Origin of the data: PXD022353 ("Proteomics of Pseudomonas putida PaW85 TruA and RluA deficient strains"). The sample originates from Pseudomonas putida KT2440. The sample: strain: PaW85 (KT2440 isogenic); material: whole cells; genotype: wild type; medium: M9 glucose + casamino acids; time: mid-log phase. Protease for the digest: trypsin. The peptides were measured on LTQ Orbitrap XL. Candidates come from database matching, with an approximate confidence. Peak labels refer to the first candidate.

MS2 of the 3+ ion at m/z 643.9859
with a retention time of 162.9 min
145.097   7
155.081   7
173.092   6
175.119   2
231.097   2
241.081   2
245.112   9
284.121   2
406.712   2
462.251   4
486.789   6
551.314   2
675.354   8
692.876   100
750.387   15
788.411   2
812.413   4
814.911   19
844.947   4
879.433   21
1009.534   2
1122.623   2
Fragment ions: a2+ (145.10), b2-H2O+ (155.08), b2+ (173.09), y1+ (175.12), int TE (231.10), b3-H2O+ (284.12), y8++ (486.79), y9++ (551.31), y11++ (692.88), y12++ (750.39), y13++ (814.91), y14++ (879.43)
Top hit: ATEEDPWEAVNRPIFR [highly likely]
Mods: none
Elemental formula: C86H128N24O27
Calculated monoisotopic mass: 1928.9381 Da
Precursor error: -1.1 ppm
Cleavages seen: 7 of 15
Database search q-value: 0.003
Source protein: VacJ lipoprotein (vacJ, Q88KX6)
Protein positions: 32-47
Taxon: Pseudomonas putida
Neutral mass: 1928.936 Da